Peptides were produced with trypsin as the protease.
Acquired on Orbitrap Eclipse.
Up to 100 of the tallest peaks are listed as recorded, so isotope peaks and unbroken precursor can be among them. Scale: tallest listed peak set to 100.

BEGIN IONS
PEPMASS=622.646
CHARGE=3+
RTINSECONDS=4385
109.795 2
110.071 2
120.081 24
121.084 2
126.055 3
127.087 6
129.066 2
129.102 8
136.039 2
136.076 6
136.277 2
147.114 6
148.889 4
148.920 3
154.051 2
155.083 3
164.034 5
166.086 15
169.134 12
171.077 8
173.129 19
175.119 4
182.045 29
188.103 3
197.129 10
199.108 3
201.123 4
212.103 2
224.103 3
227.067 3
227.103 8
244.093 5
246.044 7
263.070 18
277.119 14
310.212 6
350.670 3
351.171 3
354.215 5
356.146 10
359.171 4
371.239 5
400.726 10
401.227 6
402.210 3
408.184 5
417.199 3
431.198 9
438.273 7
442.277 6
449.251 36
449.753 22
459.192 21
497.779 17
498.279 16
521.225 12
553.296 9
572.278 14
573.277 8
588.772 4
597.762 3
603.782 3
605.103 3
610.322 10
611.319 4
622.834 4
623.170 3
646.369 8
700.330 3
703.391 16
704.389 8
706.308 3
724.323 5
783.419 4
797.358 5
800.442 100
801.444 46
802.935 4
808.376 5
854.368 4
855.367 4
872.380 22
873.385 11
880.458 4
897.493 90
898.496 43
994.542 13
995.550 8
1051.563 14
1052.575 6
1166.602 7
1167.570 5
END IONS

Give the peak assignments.
175.119: y1 +R, 371.239: y3 +PV, 442.277: y4 +A, 646.369: y6 +GF, 703.391: y7 +G, 800.442: y8 +P, 400.726: y8^2, 897.493: y9 +P, 449.251: y9^2, 994.542: y10 +P, 497.779: y10^2, 1051.563: y11 +G, 1166.602: y12 +D, 263.070: b2 +DM[Oxidation], 459.192: b4 +PV, 572.278: b5 +L, 700.330: b6 +Q, 872.380: b8 +DG, 354.215: y3-NH3, 783.419: y8-NH3, 880.458: y9-NH3, 797.358: b7-H2O, 854.368: b8-H2O, 855.367: b8-NH3, 431.198: a4, 127.087: internal GP-CO, 155.083: internal GP, 169.134: internal PV-CO, 197.129: internal PV, 212.103: internal PGG, 244.093: internal QD, 310.212: internal PVL, 359.171: internal PGGF, 438.273: internal PVLQ, 553.296: internal PVLQD, 610.322: internal PVLQDG, 120.081: imm F, 121.084: imm F iso1, 401.227: y8^2 iso1, 449.753: y9^2 iso1, 498.279: y10^2 iso1, 573.277: b5 iso1, 704.389: y7 iso1, 801.444: y8 iso1, 873.385: b8 iso1, 898.496: y9 iso1, 995.550: y10 iso1, 1052.575: y11 iso1

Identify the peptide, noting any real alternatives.
DM[Oxidation]PVLQDGPPPGGFAPVR
Reliability: very strong

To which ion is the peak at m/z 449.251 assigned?
Ion: y9^2. m/z: 449.251. Corresponds to the last 9 residues (PPGGFAPVR), charge 2+.

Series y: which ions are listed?
y1, y3, y4, y6, y7, y8, y9, y10, y11 and y12.

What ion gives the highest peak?
It is y8 at m/z 800.442: the last 8 residues (PGGFAPVR), charge 1+.

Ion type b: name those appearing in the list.
b2, b4, b5, b6 and b8.